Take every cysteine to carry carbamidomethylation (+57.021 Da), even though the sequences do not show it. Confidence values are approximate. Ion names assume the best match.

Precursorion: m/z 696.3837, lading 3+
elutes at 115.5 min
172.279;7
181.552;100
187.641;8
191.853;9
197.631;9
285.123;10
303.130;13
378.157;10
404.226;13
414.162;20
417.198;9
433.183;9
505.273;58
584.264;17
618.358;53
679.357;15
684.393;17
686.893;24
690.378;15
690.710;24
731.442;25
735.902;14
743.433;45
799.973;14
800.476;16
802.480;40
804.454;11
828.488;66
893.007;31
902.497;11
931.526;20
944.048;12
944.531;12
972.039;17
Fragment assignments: y3 +QTR 404.226, y4 +T 505.273, y5 +I 618.358, y6 +L 731.442, y7 +A 802.480, y8 +E 931.526, y12^2 686.893, y13^2 +L 743.433, y14^2 +L 799.973, y15^2 +G 828.488, y16^2 +E 893.007, y18^2 +GT 972.039, b4 303.130, b4-H2O 285.123, b5-H2O 414.162, b7-H2O 584.264, p-H2O^3 690.378, p-NH3^3 690.710, y14^2 isotope 800.476
Possible identities:
1) SGGTEGLLAEKLEALITQTR, near certain, 99%
Chemical formula: C89H155N25O32
Precursor mass error: +1.1 ppm
Cleavages seen: 12 of 19

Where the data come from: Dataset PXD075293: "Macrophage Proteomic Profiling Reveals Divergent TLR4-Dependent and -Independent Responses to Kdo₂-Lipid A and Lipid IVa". Organism: Mus musculus. Experimental condition: strain: immortalized bone-marrow-derived macrophages (iBMDM); material: cells; genotype: wild type; treatment: Pam3CSK4 priming then transfected Kdo2-lipid A (double stimulation); time: 6 h priming then 24 h transfection. Protease: trypsin. Instrument: LTQ Orbitrap Elite; fragmentation: HCD.